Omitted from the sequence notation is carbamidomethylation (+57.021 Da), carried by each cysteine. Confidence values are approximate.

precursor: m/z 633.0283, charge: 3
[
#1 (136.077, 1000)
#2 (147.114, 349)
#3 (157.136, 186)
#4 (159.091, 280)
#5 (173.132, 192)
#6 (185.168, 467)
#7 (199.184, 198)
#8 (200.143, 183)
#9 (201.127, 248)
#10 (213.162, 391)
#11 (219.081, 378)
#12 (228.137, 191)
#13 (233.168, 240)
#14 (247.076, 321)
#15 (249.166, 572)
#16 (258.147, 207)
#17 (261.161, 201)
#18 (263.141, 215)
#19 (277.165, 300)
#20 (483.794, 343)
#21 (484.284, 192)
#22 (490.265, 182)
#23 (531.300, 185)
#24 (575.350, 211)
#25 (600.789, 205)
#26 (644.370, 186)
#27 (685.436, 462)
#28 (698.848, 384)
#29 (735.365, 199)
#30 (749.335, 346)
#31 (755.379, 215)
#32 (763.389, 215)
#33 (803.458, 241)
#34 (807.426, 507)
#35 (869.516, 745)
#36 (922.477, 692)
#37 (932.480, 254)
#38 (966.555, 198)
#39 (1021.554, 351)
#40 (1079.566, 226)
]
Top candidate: VLAFTAVGDGPPSPTIQVK (prob. 0.90)
Modifications: none
Theoretical neutral mass: 1896.0357 Da
Precursor error: +14.4 ppm
Share of listed intensity explained: 29%
Bond coverage: 6 of 18
Protein: Receptor-type tyrosine-protein phosphatase F (PTPRF, P10586)
Protein positions: 488-506
Organism: Homo sapiens
Measured neutral mass: 1896.063 Da
Residues whose order the peaks leave open: V1-L2, F4-G10, P12-S13, P14-V18
Peak labels:
869.52: y8
807.43: y16²⁺
185.17: a2
685.44: y6
213.16: b2
147.11: y1
483.79: y9²⁺
966.56: y9
228.14: int AVG

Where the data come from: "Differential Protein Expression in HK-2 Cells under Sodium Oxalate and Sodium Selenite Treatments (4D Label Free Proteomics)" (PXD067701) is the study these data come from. Organism of origin: Homo sapiens. Experimental condition: strain: HK-2; material: cells. The protease used was trypsin. Instrument: Q Exactive; fragmentation: HCD.